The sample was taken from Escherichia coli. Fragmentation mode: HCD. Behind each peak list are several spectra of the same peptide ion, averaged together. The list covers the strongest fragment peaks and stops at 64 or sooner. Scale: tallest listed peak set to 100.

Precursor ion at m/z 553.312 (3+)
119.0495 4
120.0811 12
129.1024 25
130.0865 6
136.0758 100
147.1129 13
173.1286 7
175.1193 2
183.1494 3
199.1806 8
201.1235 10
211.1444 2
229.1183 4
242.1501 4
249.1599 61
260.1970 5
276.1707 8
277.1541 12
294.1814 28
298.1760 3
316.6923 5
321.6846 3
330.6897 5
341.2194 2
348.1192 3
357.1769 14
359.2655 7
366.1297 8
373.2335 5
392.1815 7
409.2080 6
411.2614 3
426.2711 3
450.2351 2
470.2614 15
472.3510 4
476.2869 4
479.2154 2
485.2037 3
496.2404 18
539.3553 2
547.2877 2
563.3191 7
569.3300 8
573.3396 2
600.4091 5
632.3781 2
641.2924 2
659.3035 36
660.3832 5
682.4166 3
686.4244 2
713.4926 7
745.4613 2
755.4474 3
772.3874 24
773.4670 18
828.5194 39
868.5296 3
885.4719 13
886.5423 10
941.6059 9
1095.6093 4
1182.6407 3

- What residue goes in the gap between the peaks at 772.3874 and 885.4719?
  The spacing of 113.0845 matches leucine or isoleucine (L/I), whose residue mass is 113.0841.

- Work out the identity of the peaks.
  147.1129: y1 +K | 294.1814: y2 +F | 409.2080: y3 +D | 496.2404: y4 +S | 659.3035: y5 +Y | 772.3874: y6 +L | 885.4719: y7 +L | 1095.6093: y9 +PI | 1182.6407: y10 +S | 201.1235: b2 +LS | 476.2869: b4 +FK | 563.3191: b5 +S | 330.6897: b6^2 +P | 886.5423: b8 +IL | 129.1024: y1-18 | 130.0865: y1-17 | 276.1707: y2-18 | 277.1541: y2-17 | 392.1815: y3-17 | 479.2154: y4-17 | 641.2924: y5-18 | 321.6846: b6-18^2 | 755.4474: b7-18 | 868.5296: b8-18 | 573.3396: b10-17^2 | 173.1286: a2 | 183.1494: internal-PI-28 | 211.1444: internal-PI | 298.1760: internal-SPI | 348.1192: internal-YSD-18 | 366.1297: internal-YSD | 411.2614: internal-SPIL | 426.2711: internal-KSPI | 450.2351: internal-SFKS | 120.0811: immonium F | 136.0758: immonium Y

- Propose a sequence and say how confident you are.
  LSFKSPILLYSDFK, probability 99%

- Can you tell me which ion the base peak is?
  Assignment for m/z 136.0758: immonium Y, i.e. the immonium ion of tyrosine.

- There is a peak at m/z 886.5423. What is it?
  m/z: 886.5423 | Ion: b8 | Description: the first 8 residues (LSFKSPIL), charge 1+